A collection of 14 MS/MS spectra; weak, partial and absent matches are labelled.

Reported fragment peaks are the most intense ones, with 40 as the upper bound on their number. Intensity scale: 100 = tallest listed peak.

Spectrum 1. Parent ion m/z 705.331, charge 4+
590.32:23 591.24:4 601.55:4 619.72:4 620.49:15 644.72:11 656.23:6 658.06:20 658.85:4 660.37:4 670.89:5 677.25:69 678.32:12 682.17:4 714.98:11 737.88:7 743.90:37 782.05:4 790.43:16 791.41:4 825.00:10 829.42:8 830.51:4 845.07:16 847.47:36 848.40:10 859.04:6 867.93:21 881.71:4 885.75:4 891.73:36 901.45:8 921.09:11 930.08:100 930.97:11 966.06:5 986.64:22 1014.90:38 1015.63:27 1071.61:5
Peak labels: 590.32 (y5), 677.25 (y6), 790.43 (y7), 847.47 (y8), 845.07 (b14^2+), 901.45 (b15^2+), 930.08 (b16^2+), 986.64 (b17^2+), 658.06 (b17^3+), 1014.90 (b18^2+), 1071.61 (b19^2+), 714.98 (b19^3+), 743.90 (b20^3+), 825.00 (b22^3+), 867.93 (b23^3+), 891.73 (b24^3+), 660.37 (y6-NH3), 829.42 (y8-H2O), 921.09 (b16-H2O^2+), 966.06 (b18-H3PO4^2+), 591.24 (y5 13C), 678.32 (y6 13C), 791.41 (y7 13C), 848.40 (y8 13C)
Sequences that fit:
#1 DKKEDDNVT(ph)ITGYELGLGLSNEEAK [about even]
#2 DKKEDDNVTITGY(ph)ELGLGLSNEEAK [less likely]
#3 DKKEDDNVTIT(ph)GYELGLGLSNEEAK [less likely]
The peaks do not settle the modification site.

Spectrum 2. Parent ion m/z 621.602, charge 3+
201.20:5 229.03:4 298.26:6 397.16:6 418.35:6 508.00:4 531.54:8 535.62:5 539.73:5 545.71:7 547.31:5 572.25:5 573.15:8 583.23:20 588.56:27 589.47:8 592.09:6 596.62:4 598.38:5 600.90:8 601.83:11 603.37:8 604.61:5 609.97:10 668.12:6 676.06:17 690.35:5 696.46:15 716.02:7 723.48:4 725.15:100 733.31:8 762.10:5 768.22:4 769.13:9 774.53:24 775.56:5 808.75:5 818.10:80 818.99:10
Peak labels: 418.35 (y3), 547.31 (y4), 733.31 (y6), 696.46 (y12^2+), 725.15 (y13^2+), 774.53 (y14^2+), 818.10 (y15^2+), 583.23 (y16^3+), 229.03 (b2), 723.48 (b14^2+), 676.06 (y13-H3PO4^2+), 769.13 (y15-H3PO4^2+), 609.97 (b13-H3PO4^2+), 201.20 (a2)
Sequences that fit:
#1 DLSVGGPS(ph)HSLDAENER [about even]
#2 DLSVGGPSHS(ph)LDAENER [about even]
The peaks do not settle the modification site.

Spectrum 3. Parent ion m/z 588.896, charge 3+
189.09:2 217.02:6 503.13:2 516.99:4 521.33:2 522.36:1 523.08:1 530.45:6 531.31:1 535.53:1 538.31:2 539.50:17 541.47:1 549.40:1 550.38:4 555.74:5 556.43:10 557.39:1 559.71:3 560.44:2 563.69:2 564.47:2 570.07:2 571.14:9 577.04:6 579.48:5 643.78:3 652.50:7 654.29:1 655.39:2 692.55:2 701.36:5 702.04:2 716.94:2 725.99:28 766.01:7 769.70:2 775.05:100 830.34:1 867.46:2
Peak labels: 867.46 (y9), 643.78 (y12^2+), 701.36 (y13^2+), 775.05 (y14^2+), 516.99 (y14^3+), 217.02 (b2), 579.48 (b10^2+), 652.50 (y13-H3PO4^2+), 725.99 (y14-H3PO4^2+), 766.01 (y14-H2O^2+), 530.45 (b10-H3PO4^2+), 556.43 (parent-H3PO4^3+)
Sequences that fit:
#1 SEFDS(ph)DHDSGSGFGLK [highly likely]
#2 SEFDSDHDS(ph)GSGFGLK [less likely]
#3 SEFDSDHDSGS(ph)GFGLK [less likely]
The peaks do not settle the modification site.
Elemental formula: C71H102N19O32P

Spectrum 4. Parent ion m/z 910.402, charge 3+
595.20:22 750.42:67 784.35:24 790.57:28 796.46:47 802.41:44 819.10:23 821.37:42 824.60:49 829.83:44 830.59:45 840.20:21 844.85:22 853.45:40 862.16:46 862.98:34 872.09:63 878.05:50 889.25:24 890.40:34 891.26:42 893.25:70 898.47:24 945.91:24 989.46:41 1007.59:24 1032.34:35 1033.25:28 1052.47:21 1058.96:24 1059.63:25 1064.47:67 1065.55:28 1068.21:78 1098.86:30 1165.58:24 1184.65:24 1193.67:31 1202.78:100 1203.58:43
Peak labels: 750.42 (y7), 821.37 (y8), 1007.59 (y10), 1064.47 (y11), 1165.58 (y12), 1068.21 (y22^2+), 1202.78 (y25^2+), 802.41 (y25^3+), 595.20 (b6), 1052.47 (b11), 862.16 (b18^2+), 1098.86 (b23^2+), 1184.65 (b25^2+), 1058.96 (y22-H2O^2+), 784.35 (b17-H3PO4^2+), 945.91 (b20-H2O^2+), 878.05 (parent-H3PO4^3+), 1065.55 (y11 13C)
Sequences that fit:
#1 SGT(ph)PGDASGNKPQTDATGVSATDTASQK [more likely than not]
#2 S(ph)GTPGDASGNKPQTDATGVSATDTASQK [less likely]
The peaks do not settle the modification site.

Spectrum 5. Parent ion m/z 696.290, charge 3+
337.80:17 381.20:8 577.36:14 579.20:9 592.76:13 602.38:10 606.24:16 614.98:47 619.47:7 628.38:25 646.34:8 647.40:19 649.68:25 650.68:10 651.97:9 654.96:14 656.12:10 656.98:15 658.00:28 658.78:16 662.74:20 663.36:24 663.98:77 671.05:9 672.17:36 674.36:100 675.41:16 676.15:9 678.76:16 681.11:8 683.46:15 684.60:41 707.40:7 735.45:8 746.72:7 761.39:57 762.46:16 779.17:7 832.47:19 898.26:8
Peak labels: 577.36 (y6), 674.36 (y7), 337.80 (y7^2+), 761.39 (y8), 381.20 (y8^2+), 832.47 (y9), 602.38 (b4), 898.26 (b7), 592.76 (b10^2+), 628.38 (b11^2+), 672.17 (b6-H3PO4), 579.20 (b11-H3PO4^2+), 619.47 (b11-H2O^2+), 614.98 (b12-H3PO4^2+), 654.96 (b12-H2O^2+), 746.72 (b14-H2O^2+), 735.45 (b15-H3PO4^2+), 779.17 (b16-H3PO4^2+), 663.98 (parent-H3PO4^3+), 675.41 (y7 13C), 762.46 (y8 13C)
Sequences that fit:
#1 RYS(ph)DPAQNGDAASPGSGSNR [almost certain]
Elemental formula: C79H124N29O36P

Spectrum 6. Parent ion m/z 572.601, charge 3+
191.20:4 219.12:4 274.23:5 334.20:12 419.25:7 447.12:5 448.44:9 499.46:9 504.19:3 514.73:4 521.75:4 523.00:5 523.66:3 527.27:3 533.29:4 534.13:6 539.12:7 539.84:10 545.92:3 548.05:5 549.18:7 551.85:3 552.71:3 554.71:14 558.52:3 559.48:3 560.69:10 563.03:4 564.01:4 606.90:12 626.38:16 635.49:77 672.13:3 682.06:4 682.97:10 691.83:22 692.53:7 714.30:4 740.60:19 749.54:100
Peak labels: 714.30 (y6), 499.46 (y9^2+), 606.90 (y11^2+), 635.49 (y12^2+), 691.83 (y13^2+), 749.54 (y14^2+), 219.12 (b2), 334.20 (b3), 447.12 (b4), 504.19 (b5), 626.38 (y12-H2O^2+), 682.97 (y13-H2O^2+), 740.60 (y14-H2O^2+), 191.20 (a2), 554.71 (y10-NH3^2+ or y10-H2O^2+)
Sequences that fit:
#1 AFDLGSKPEGTST(ph)PTK [about even]
#2 AFDLGSKPEGTS(ph)TPTK [less likely]
#3 AFDLGSKPEGT(ph)STPTK [less likely]
#4 AFDLGSKPEGTSTPT(ph)K [less likely]
The peaks do not settle the modification site.

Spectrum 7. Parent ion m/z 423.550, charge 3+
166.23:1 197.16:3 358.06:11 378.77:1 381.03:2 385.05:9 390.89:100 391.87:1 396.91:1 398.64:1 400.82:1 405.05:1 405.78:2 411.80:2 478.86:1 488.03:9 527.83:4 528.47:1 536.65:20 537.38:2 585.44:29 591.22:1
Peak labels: 585.44 (y10^2+), 197.16 (b2), 488.03 (y9-H3PO4^2+), 527.83 (y9-H2O^2+), 358.06 (y10-H3PO4^3+ or y9^3+), 536.65 (y9^2+ or y10-H3PO4^2+), 390.89 (parent-H3PO4^3+)
Sequences that fit:
#1 VPS(ph)LSSLSSRR [more likely than not]
#2 VPSLS(ph)SLSSRR [less likely]
#3 VPSLSS(ph)LSSRR [less likely]
The peaks do not settle the modification site.

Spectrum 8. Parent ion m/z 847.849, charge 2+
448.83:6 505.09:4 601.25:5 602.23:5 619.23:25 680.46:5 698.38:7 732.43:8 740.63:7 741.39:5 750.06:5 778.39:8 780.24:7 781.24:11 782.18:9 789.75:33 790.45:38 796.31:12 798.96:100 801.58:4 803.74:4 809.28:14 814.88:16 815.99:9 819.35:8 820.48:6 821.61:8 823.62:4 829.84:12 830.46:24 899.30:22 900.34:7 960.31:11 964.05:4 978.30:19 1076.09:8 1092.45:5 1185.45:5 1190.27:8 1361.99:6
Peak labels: 505.09 (y5), 619.23 (y6), 732.43 (y7), 899.30 (y8), 796.31 (b7), 1190.27 (b10), 601.25 (y6-H2O), 698.38 (b7-H3PO4), 778.39 (b7-H2O), 978.30 (b9-H3PO4), 1092.45 (b10-H3PO4), 798.96 (parent-H3PO4^2+), 900.34 (y8 13C)
Sequences that fit:
#1 IVS(ph)ESSLS(ph)INGDTNV [about even]
#2 IVSES(ph)SLS(ph)INGDTNV [less likely]
#3 IVSES(ph)S(ph)LSINGDTNV [less likely]
The peaks do not settle the modification site.

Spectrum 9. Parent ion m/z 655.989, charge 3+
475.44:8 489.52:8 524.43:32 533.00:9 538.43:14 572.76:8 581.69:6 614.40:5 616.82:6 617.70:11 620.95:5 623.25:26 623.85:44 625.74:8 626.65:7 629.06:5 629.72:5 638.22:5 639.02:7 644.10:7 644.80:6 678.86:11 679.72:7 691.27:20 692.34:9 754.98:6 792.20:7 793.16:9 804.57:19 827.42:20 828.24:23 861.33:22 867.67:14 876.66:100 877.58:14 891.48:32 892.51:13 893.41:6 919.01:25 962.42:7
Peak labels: 691.27 (y6), 804.57 (y7), 891.48 (y8), 678.86 (y12^2+), 793.16 (y14^2+), 876.66 (y15^2+), 962.42 (b8), 538.43 (b9^2+), 581.69 (b10^2+), 638.22 (b11^2+), 827.42 (y15-H3PO4^2+), 489.52 (b9-H3PO4^2+), 533.00 (b10-H3PO4^2+), 861.33 (b16-H3PO4^2+), 692.34 (y6 13C), 892.51 (y8 13C)
Sequences that fit:
#1 TIS(ph)DISHQISIDNTLTK [highly likely]
#2 TISDIS(ph)HQISIDNTLTK [less likely]
The peaks do not settle the modification site.
Elemental formula: C80H137N22O33P

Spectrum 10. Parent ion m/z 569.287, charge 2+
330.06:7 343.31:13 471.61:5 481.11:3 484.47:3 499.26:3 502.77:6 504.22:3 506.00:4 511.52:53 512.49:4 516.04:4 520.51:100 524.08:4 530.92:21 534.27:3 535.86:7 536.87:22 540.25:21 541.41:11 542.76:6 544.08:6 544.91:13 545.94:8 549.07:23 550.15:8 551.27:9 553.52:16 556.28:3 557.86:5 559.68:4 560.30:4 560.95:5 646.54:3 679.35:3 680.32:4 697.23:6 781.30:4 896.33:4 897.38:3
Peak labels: 343.31 (y3), 781.30 (y7), 896.33 (y8), 499.26 (y5-H3PO4), 520.51 (parent-H3PO4^2+)
Sequences that fit:
#1 KIDALSS(ph)PAR [more likely than not]
#2 KIDALS(ph)SPAR [less likely]
The peaks do not settle the modification site.

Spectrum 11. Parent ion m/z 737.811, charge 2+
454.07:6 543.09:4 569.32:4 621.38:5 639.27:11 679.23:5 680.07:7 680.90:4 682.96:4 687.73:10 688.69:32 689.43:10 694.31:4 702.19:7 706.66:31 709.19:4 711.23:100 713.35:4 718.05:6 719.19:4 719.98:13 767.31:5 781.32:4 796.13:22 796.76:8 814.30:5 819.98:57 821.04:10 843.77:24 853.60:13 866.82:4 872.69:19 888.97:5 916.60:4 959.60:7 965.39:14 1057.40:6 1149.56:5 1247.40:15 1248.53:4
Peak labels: 965.39 (y9), 1247.40 (y11), 1149.56 (y11-H3PO4), 688.69 (parent-H3PO4^2+), 1248.53 (y11 13C)
Sequences that fit:
#1 NIDS(ph)PSSSSLEMK [highly likely]
Elemental formula: C56H96N15O27PS

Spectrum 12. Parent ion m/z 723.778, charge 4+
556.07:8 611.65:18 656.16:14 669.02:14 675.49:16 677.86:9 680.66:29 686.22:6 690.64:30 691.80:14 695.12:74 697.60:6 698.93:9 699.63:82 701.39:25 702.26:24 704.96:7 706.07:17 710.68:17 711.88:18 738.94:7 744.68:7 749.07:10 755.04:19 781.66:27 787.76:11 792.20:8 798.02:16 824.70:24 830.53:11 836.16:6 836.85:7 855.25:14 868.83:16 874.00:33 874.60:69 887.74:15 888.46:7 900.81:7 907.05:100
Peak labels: 900.81 (b17^2+), 701.39 (b14-H3PO4^2+ or y6-H2O), 699.63 (parent-H3PO4^4+)
Sequences that fit:
#1 S(ph)SGGDEEEGNVSDRGDEDEEEEASRK [less likely]
#2 SS(ph)GGDEEEGNVSDRGDEDEEEEASRK [less likely]
The peaks do not settle the modification site.

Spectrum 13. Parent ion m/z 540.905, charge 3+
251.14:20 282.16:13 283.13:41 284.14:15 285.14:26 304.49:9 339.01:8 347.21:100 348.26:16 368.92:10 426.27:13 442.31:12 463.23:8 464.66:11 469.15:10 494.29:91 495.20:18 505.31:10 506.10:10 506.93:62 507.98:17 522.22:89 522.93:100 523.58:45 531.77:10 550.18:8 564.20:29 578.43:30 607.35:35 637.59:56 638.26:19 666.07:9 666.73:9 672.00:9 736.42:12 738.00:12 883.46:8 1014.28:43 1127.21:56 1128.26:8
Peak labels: 347.21 (y3), 494.29 (y4), 607.35 (y5), 304.49 (y5^2+), 736.42 (y6), 368.92 (y6^2+), 883.46 (y7), 442.31 (y7^2+), 522.22 (y8^2+), 672.00 (y11^2+), 578.43 (b5), 1014.28 (b8), 564.20 (b9^2+), 637.59 (b10^2+), 666.73 (b11^2+), 251.14 (a2), 550.18 (a5), 495.20 (y4 13C)
Sequences that fit:
#1 DYADLC(cam)FELFGDR [almost certain]
Elemental formula: C72H101N17O24S

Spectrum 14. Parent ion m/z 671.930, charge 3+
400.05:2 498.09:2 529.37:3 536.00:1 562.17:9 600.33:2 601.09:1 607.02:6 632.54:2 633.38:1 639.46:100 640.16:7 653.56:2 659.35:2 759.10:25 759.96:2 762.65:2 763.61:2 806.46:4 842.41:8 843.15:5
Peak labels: 759.10 (y15^2+), 842.41 (y16^2+), 562.17 (y16^3+), 529.37 (y16-H3PO4^3+), 639.46 (parent-H3PO4^3+)
Sequences that fit:
#1 S(ph)YS(ph)PGYEGAAAAAPDRDR [about even]
#2 SY(ph)S(ph)PGYEGAAAAAPDRDR [less likely]
The peaks do not settle the modification site.

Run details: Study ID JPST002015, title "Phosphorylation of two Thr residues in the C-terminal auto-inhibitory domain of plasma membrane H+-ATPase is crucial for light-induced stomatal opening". Material from Arabidopsis thaliana was analysed. Digested with trypsin. MS/MS acquired on LTQ Orbitrap. Fragment tolerance: 0.5 m/z.